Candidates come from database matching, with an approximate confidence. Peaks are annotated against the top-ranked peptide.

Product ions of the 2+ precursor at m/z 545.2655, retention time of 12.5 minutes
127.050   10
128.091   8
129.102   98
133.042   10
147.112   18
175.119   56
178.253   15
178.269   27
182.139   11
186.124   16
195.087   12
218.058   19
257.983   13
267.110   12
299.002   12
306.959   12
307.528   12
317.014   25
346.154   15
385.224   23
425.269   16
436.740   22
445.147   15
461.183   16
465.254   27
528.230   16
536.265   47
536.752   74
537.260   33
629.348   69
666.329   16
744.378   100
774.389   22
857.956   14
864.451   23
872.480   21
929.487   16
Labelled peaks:
* 133.042 = a1
* 175.119 = y1
* 186.124 = int. GK
* 218.058 = b2
* 346.154 = b3
* 425.269 = y3
* 436.740 = y7^2
* 461.183 = b4
* 465.254 = y8^2
* 536.265 = p-H2O^2
* 536.752 = p-NH3^2
* 629.348 = y5
* 744.378 = y6
* 872.480 = y7
* 929.487 = y8
Candidates: {"C(cam)GKDGFHIR": 0.99}
Modifications: carbamidomethylation on C1
Precursor error: -1.9 ppm
Matched intensity: 54%
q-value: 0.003
Measured neutral mass: 1088.516 Da
Residues the ladder does not order: G5-F6, H7-I8

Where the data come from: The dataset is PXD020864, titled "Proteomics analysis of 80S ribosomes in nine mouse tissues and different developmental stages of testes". The sample comes from Mus musculus. Sample conditions: material: liver; time: adult; extract: 80S ribosome (monosome) proteins. Protein digestion was performed with trypsin. Instrument = Orbitrap Fusion Lumos; fragmentation = HCD.